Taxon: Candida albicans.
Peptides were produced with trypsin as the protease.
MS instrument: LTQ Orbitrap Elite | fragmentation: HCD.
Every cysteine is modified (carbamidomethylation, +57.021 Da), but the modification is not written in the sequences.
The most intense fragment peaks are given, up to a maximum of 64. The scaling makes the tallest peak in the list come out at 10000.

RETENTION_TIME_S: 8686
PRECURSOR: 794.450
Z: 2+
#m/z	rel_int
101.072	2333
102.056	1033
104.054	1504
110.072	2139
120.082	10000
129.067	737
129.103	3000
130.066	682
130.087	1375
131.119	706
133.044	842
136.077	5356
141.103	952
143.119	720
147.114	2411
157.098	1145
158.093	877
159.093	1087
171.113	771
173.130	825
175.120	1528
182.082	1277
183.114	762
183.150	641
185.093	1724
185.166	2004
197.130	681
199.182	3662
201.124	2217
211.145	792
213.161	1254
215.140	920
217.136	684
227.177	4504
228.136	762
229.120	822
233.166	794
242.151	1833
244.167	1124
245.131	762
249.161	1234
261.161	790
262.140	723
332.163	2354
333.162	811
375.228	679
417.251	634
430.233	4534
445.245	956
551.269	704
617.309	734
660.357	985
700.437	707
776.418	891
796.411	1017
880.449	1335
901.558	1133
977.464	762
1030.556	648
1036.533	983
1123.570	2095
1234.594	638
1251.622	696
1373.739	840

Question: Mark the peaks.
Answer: {"120.082": "imm F", "129.103": "y1-H2O", "130.087": "y1-NH3", "147.114": "y1", "157.098": "a2", "185.093": "b2", "262.140": "y2", "332.163": "b3", "417.251": "a4", "430.233": "y4", "445.245": "b4", "1030.556": "y10"}

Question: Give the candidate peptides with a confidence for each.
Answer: SPFILFGSPLVPADK (prob. 99%)

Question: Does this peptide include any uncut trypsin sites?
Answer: None.

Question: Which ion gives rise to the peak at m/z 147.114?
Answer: You are looking at y1 at m/z 147.114, which corresponds to the last residue (K), charge 1+.

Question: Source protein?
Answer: VLRF1 domain-containing protein (CAALFM_C210850CA, Q5A5N1), residues 127 to 141.